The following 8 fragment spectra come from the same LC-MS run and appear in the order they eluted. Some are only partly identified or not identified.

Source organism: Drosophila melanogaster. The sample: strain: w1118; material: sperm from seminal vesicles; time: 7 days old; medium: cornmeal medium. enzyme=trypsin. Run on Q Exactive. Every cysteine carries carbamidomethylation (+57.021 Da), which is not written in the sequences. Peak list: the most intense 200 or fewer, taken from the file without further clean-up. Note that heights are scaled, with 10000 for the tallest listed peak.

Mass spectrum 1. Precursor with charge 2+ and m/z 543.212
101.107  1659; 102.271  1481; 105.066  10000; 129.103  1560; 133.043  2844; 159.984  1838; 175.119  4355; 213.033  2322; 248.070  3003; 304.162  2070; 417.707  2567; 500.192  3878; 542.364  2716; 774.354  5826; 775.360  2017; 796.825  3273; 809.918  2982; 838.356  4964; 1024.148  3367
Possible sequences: {"SCCM(ox)QVER": "highly likely"}
Mods: oxidation on M4
Formula: C39H68N14O16S3
Intensity explained: 40%
Cleavages seen: 3 of 7
Fragment matches: 774.354 -> y6-CH4SO, 838.356 -> y6, 175.119 -> y1, 248.070 -> b2, 133.043 -> immonium C(cam), 304.162 -> y2, 775.360 -> y6-CH4SO 13C

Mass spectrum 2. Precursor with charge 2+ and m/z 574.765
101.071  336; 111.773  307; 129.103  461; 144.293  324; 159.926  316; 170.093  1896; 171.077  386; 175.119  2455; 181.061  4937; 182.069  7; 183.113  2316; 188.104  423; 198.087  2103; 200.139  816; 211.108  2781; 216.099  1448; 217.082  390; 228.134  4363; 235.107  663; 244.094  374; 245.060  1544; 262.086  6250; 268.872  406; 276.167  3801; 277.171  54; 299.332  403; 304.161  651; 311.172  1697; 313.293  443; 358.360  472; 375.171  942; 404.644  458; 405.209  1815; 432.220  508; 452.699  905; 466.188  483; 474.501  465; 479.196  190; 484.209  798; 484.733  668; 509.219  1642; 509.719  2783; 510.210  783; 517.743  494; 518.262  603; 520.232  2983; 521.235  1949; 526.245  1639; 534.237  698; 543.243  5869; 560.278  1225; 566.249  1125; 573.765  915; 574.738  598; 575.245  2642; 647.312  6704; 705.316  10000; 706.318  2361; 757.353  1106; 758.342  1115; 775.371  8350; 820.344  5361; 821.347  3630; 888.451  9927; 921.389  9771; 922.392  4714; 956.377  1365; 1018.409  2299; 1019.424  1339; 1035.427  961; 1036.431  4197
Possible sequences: {"INTDGQDETR": "almost certain"}
Mods: none
Formula: C44H73N15O21
Intensity explained: 47%
Cleavages seen: 8 of 9
Fragment matches: 705.316 -> y6, 921.389 -> y8, 820.344 -> y7, 922.392 -> y8 13C, 228.134 -> b2, 276.167 -> y2, 821.347 -> y7 13C, 520.232 -> y4, 211.108 -> b2-NH3, 175.119 -> y1, 706.318 -> y6 13C, 1018.409 -> y9-NH3, 198.087 -> internal NT-H2O, 521.235 -> y4 13C, 405.209 -> y3, 311.172 -> b3-H2O, 509.219 -> y9-H2O²⁺, 216.099 -> internal NT, 566.249 -> p-NH3²⁺, 1035.427 -> y9, 200.139 -> a2, 484.209 -> b5-NH3, 188.104 -> internal NT-CO, 217.082 -> internal TD, 244.094 -> internal QD, 101.071 -> immonium Q, 277.171 -> y2 13C
Further peaks fit a co-eluting peptide: NM(ox)LQSQQER (2+, m/z 575.27): 262.086 -> b2, 304.161 -> y2, 375.171 -> b3, 432.220 -> y3, 560.278 -> y4, 647.312 -> y5, 775.371 -> y6, 888.451 -> y7

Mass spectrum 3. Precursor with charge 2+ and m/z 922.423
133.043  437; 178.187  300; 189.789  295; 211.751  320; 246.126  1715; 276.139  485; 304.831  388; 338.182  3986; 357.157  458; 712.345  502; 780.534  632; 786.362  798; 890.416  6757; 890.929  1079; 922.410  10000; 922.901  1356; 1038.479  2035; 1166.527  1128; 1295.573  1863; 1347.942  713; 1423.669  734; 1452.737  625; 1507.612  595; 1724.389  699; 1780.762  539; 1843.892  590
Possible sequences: {"CIM(ox)KEQSQQLEDYR": "highly likely"}
Mods: oxidation on M3
Formula: C75H122N22O28S2
Intensity explained: 76%
Cleavages seen: 5 of 13
Fragment matches: 922.410 -> p²⁺, 890.416 -> p-CH4SO²⁺, 338.182 -> y2, 1038.479 -> y8, 1295.573 -> y10, 246.126 -> a2, 1166.527 -> y9, 1423.669 -> y11, 712.345 -> y11²⁺, 357.157 -> b3-CH4SO, 133.043 -> a1

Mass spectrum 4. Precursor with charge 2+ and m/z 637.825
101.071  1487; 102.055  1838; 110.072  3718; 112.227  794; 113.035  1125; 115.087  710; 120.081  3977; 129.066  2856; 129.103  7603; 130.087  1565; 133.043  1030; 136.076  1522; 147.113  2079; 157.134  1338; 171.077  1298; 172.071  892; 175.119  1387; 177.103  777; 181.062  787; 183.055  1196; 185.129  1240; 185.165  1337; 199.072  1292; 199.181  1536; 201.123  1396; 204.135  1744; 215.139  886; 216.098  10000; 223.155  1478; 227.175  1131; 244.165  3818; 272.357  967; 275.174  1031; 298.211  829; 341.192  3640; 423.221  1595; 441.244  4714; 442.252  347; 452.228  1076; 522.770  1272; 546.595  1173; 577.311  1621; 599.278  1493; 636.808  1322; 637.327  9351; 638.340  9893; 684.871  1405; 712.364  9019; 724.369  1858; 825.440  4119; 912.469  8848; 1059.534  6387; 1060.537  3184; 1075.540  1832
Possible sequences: {"TNFSLLEEHGK": "almost certain"}
Mods: none
Formula: C56H87N15O19
Intensity explained: 54%
Cleavages seen: 8 of 10
Fragment matches: 216.098 -> b2, 712.364 -> y6, 912.469 -> y8, 129.103 -> y1-H2O, 1059.534 -> y9, 825.440 -> y7, 120.081 -> immonium F, 110.072 -> immonium H, 341.192 -> y3, 1060.537 -> y9 13C, 147.113 -> y1, 102.055 -> immonium E, 204.135 -> y2, 130.087 -> y1-NH3, 199.181 -> internal LL-CO, 599.278 -> y5, 201.123 -> internal SL, 199.072 -> b2-NH3, 227.175 -> internal LL, 452.228 -> y4-H2O

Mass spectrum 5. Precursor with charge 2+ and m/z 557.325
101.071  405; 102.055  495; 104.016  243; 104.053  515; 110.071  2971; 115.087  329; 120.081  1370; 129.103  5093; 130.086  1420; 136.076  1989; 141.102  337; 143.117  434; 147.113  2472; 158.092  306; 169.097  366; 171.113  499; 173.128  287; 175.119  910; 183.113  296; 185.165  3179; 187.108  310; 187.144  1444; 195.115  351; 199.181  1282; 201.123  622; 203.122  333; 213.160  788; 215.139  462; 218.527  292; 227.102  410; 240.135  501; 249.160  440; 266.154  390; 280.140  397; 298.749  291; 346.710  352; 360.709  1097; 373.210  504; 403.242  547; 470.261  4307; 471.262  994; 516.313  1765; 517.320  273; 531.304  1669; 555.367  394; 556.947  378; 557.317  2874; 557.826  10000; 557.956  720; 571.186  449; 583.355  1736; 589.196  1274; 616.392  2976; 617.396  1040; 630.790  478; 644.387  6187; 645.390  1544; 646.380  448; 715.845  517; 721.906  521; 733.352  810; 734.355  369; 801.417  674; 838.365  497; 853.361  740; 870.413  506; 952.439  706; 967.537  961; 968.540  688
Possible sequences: {"RVFQLPPEK": "almost certain"}
Mods: none
Formula: C52H84N14O13
Intensity explained: 41%
Cleavages seen: 5 of 8
Fragment matches: 644.387 -> b5, 129.103 -> y1-H2O, 470.261 -> y4, 616.392 -> a5, 147.113 -> y1, 531.304 -> b4, 645.390 -> b5 13C, 130.086 -> y1-NH3, 120.081 -> immonium F, 617.396 -> a5 13C, 471.262 -> y4 13C, 967.537 -> b8, 968.540 -> b8 13C, 403.242 -> b3, 373.210 -> y3, 102.055 -> immonium E, 101.071 -> immonium Q, 266.154 -> b4²⁺

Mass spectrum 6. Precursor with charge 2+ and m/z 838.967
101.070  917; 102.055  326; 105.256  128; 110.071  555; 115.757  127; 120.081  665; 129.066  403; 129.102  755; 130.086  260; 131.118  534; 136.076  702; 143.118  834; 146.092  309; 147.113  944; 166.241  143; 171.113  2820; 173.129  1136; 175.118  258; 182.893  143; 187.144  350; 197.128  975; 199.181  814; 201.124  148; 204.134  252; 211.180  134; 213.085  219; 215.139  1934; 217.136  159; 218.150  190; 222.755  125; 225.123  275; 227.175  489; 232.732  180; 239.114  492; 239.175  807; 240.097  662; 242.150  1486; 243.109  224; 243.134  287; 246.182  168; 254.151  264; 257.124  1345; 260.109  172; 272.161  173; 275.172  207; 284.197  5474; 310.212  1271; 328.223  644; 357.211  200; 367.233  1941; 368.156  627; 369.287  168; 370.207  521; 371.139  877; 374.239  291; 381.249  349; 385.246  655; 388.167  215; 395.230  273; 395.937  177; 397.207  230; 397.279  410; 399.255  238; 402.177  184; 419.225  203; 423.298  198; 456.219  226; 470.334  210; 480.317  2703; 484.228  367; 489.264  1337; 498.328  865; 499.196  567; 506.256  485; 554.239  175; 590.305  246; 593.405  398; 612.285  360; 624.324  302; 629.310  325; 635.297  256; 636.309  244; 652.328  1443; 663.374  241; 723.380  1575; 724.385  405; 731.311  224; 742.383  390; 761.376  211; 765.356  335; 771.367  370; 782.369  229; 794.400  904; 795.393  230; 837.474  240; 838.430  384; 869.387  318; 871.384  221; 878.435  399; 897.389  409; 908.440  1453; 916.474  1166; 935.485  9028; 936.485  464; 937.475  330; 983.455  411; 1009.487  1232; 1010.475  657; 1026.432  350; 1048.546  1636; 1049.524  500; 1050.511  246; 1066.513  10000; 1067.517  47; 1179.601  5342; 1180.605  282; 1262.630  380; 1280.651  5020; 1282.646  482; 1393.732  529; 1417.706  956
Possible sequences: {"AVLLTIGTNAAYDQVK": "almost certain"}
Mods: none
Formula: C75H125N19O24
Intensity explained: 57%
Cleavages seen: 13 of 15
Fragment matches: 1066.513 -> y10, 284.197 -> b3, 1179.601 -> y11, 1280.651 -> y12, 171.113 -> b2, 480.317 -> b5-H2O, 215.139 -> internal LT, 908.440 -> y8, 652.328 -> y5, 257.124 -> internal NAA, 489.264 -> y4, 310.212 -> internal LLT-H2O, 1009.487 -> y9, 197.128 -> internal LT-H2O, 147.113 -> y1, 101.070 -> immonium Q, 794.400 -> y7, 498.328 -> b5, 143.118 -> a2, 199.181 -> internal LL-CO, 129.102 -> y1-H2O, 136.076 -> immonium Y, 385.246 -> internal LTIG, 328.223 -> internal LLT, 1393.732 -> y13, 227.175 -> internal LL, 397.279 -> b4, 593.405 -> b6-H2O, 1262.630 -> y12-H2O, 187.144 -> internal LT-CO, 374.239 -> y3, 1180.605 -> y11 13C, 254.151 -> internal TIG-H2O, 130.086 -> y1-NH3, 635.297 -> y5-NH3, 590.305 -> y11²⁺, 470.334 -> a5, 357.211 -> y3-NH3, 272.161 -> internal TIG, 246.182 -> y2, 369.287 -> a4, 1067.517 -> y10 13C
Further peaks fit a co-eluting peptide: LQQQMIPDVTQTFK (2+, m/z 838.94): 242.150 -> b2, 370.207 -> b3, 395.230 -> y3, 629.310 -> b5, 838.430 -> y7, 935.485 -> y8, 1282.646 -> b11

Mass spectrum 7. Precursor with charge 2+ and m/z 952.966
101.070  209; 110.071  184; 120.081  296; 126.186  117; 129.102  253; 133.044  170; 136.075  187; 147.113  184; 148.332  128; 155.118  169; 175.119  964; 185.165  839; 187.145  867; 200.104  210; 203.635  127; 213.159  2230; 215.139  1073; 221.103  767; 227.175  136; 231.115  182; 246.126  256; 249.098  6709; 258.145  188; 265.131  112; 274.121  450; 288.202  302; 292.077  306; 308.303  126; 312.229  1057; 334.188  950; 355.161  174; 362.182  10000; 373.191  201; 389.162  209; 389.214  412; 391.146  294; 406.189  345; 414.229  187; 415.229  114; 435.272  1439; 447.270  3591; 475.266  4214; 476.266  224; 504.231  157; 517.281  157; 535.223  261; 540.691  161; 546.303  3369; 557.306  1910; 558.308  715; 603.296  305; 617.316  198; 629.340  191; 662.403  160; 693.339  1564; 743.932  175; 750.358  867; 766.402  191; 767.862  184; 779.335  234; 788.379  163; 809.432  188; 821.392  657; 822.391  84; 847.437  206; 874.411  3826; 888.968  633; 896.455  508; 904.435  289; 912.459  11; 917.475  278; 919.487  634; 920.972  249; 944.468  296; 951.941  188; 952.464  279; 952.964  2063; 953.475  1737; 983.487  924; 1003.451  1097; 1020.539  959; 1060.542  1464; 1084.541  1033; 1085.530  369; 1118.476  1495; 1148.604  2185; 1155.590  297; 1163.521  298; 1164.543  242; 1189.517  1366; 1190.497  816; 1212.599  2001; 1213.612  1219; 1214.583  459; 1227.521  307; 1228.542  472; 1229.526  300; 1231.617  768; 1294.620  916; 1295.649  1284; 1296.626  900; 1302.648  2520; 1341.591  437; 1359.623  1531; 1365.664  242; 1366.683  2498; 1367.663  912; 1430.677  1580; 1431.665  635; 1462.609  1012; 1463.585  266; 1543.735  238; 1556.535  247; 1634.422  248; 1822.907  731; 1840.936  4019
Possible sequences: {"(pyro)-QHLIAM(ox)GATSSM(ox)NIFLR": "highly likely"}
Mods: cyclisation to pyroglutamate on the N-terminus, oxidation on M6 and oxidation on M12
Formula: C82H133N23O25S2
Intensity explained: 54%
Cleavages seen: 14 of 16
Fragment matches: 362.182 -> b3, 249.098 -> b2, 475.266 -> b4, 447.270 -> a4, 546.303 -> b5, 1366.683 -> y13-CH4SO, 1148.604 -> y11-CH4SO, 952.964 -> p²⁺, 1212.599 -> y11, 1430.677 -> y13, 693.339 -> b6, 1359.623 -> y12, 435.272 -> y3, 1213.612 -> y11 13C, 1084.541 -> y9, 175.119 -> y1, 1020.539 -> y9-CH4SO, 334.188 -> a3, 983.487 -> y8, 750.358 -> b7, 221.103 -> a2, 821.392 -> b8, 896.455 -> y7, 288.202 -> y2, 1155.590 -> y10, 120.081 -> immonium F, 944.468 -> p-NH3²⁺, 904.435 -> b9-H2O, 920.972 -> p-CH4SO²⁺, 1543.735 -> y14, 476.266 -> b4 13C, 101.070 -> immonium Q, 629.340 -> b6-CH4SO, 809.432 -> y6, 110.071 -> immonium H, 662.403 -> y5, 227.175 -> internal LI, 822.391 -> b8 13C
Further peaks fit a co-eluting peptide: LVVMCIADEPELECAR (2+, m/z 952.95): 213.159 -> b2, 312.229 -> b3, 406.189 -> y3, 603.296 -> b5, 874.411 -> y7, 1003.451 -> y8, 1118.476 -> y9, 1189.517 -> y10

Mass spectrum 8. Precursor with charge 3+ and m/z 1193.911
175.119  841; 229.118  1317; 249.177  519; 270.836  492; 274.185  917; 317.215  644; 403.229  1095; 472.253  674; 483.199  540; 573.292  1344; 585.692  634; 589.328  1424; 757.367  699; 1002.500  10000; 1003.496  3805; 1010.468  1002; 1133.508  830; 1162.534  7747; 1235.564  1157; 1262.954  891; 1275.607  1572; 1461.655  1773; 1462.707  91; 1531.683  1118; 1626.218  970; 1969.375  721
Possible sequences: {"RLSDTPANMM(ox)TPSIFAQAAVDALCPCGVSVEVR": "about even", "RLSDTPANM(ox)MTPSIFAQAAVDALCPCGVSVEVR": "about even"}
The doubt is over which residue is modified.
Fragment matches (top candidate): 1002.500 -> y9, 1162.534 -> y10, 1003.496 -> y9 13C, 1461.655 -> y13, 1275.607 -> y11, 589.328 -> y5, 573.292 -> b5, 229.118 -> internal VE, 403.229 -> y3, 1010.468 -> b19²⁺, 274.185 -> y2, 175.119 -> y1, 1133.508 -> b10, 757.367 -> b14-H2O²⁺, 472.253 -> b4